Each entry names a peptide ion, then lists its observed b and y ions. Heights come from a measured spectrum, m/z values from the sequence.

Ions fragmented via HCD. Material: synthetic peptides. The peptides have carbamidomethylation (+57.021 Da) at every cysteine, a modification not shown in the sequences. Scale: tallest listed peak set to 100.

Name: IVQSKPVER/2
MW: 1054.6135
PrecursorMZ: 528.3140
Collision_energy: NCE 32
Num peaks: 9
175.119 27 y1
213.160 29 b2
341.218 14 b3
422.238 42 y7++
471.772 63 y8++
500.283 78 y4
628.378 31 y5
715.410 92 y6
843.468 100 y7

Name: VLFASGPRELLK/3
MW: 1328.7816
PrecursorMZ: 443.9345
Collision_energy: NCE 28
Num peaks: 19
147.113 9 y1
187.144 1 y3++
213.160 11 b2
260.197 3 y2
360.228 1 b3
373.281 1 y3
378.242 1 y6++
406.753 1 y7++
450.269 9 y8++
485.788 18 y9++
502.324 1 y4
559.322 100 y10++
615.864 28 y11++
658.425 1 y5
755.477 1 y6
812.499 2 y7
899.531 9 y8
970.568 5 y9
1117.636 1 y10

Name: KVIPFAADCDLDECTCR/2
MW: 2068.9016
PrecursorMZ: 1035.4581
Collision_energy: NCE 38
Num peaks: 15
175.119 21 y1
228.171 11 b2
335.150 6 y2
341.255 49 b3
436.197 11 y3
596.228 33 y4
725.271 100 y5
840.297 26 y6
953.382 66 y7
1068.408 8 y8
1228.439 43 y9
1343.466 25 y10
1414.503 19 y11
1485.540 21 y12
1729.661 11 y14

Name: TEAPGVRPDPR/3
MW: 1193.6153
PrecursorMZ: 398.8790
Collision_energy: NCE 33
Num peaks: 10
175.119 10 y1
231.098 20 b2
272.172 100 y2
302.135 2 b3
398.725 1 y7++
399.187 1 b4
447.251 1 y8++
482.770 1 y9++
547.291 1 y10++
555.277 1 b6

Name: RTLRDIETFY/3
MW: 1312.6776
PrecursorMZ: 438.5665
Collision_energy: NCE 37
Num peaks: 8
182.081 100 y1
264.174 8 b4++
321.688 77 b5++
371.240 8 b3
378.230 12 b6++
442.751 80 b7++
493.275 22 b8++
566.809 6 b9++

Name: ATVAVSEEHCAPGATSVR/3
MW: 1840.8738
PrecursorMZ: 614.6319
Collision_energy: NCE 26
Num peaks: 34
173.092 14 b2
175.119 2 y1
272.160 7 b3
274.187 1 y2
343.198 16 b4
344.193 17 y7++
361.219 1 y3
379.711 1 y8++
442.266 4 b5
462.267 2 y4
528.256 6 y10++
529.298 1 b6
533.304 1 y5
542.740 1 b10++
578.259 1 b11++
590.326 4 y6
592.777 5 y11++
657.299 7 y12++
687.378 29 y7
700.815 66 y13++
741.338 3 b15++
750.349 65 y14++
758.416 7 y8
785.868 100 y15++
835.402 51 y16++
885.926 2 y17++
918.446 6 y9
924.442 1 b9
1055.505 2 y10
1084.473 1 b10
1155.510 3 b11
1184.548 1 y11
1309.584 1 b13
1400.622 1 y13

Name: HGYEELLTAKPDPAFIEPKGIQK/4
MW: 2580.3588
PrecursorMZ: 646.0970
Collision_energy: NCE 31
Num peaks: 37
147.113 50 y1
195.088 23 b2
275.171 6 y2
335.716 39 y6++
358.151 8 b3
445.277 14 y4
456.779 8 y8++
472.230 12 b8++
484.577 5 b13+++
487.194 6 b4
530.313 8 y9++
571.796 7 b10++
573.372 8 y5
580.661 9 y16+++
614.358 62 y11++
616.236 35 b5
670.425 100 y6
677.836 60 b12++
720.398 79 y13++
726.362 19 b13++
729.320 56 b6
732.044 8 b20+++
761.880 72 b14++
784.446 19 y14++
796.433 14 y21+++
799.467 35 y7
812.425 8 b22+++
815.441 22 y22+++
835.415 54 b15++
842.404 49 b7
870.488 20 y16++
891.957 15 b16++
912.551 25 y8
943.452 17 b8
956.478 11 b17++
1014.489 24 b9
1439.789 7 y13

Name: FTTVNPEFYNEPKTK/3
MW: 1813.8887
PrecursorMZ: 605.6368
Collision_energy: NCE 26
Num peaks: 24
147.113 3 y1
248.160 4 y2
249.123 35 b2
350.171 4 b3
376.255 1 y3
440.232 7 y7++
449.239 3 b4
473.308 28 y4
513.766 9 y8++
563.282 8 b5
578.288 3 y9++
602.351 6 y5
626.814 87 y10++
683.836 90 y11++
716.394 21 y6
733.370 24 y12++
783.894 100 y13++
789.378 5 b7
834.417 38 y14++
879.457 23 y7
1026.526 24 y8
1155.568 4 y9
1252.621 30 y10
1366.664 7 y11

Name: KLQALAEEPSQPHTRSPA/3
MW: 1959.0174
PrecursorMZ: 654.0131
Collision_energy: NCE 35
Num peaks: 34
187.108 12 y2
242.186 7 b2
274.140 4 y3
334.677 13 y6++
370.245 9 b3
377.727 1 b7++
383.204 24 y7++
430.241 7 y4
441.282 7 b4
442.248 1 b8++
447.233 1 y8++
490.749 1 y9++
531.289 23 y5
534.290 1 b10++
539.275 25 y10++
554.366 12 b5
603.797 2 y11++
625.403 9 b6
668.347 16 y6
703.837 5 y13++
754.446 13 b7
760.379 2 y14++
765.400 100 y7
795.897 2 y15++
883.488 22 b8
893.459 6 y8
916.469 1 y17++
980.491 7 y9
1067.573 2 b10
1077.544 24 y10
1195.632 1 b11
1206.586 4 y11
1335.629 3 y12
1406.666 1 y13

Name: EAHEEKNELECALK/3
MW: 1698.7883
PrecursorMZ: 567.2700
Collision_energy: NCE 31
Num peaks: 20
147.113 100 y1
201.087 19 b2
260.197 27 y2
331.234 9 y3
338.146 36 b3
467.188 20 b4
484.209 27 b8++
491.265 50 y4
552.790 11 y9++
596.231 20 b5
605.273 11 b10++
617.311 25 y10++
620.307 89 y5
681.832 37 y11++
720.807 19 b12++
724.326 19 b6
733.391 85 y6
750.362 68 y12++
862.434 51 y7
976.477 23 y8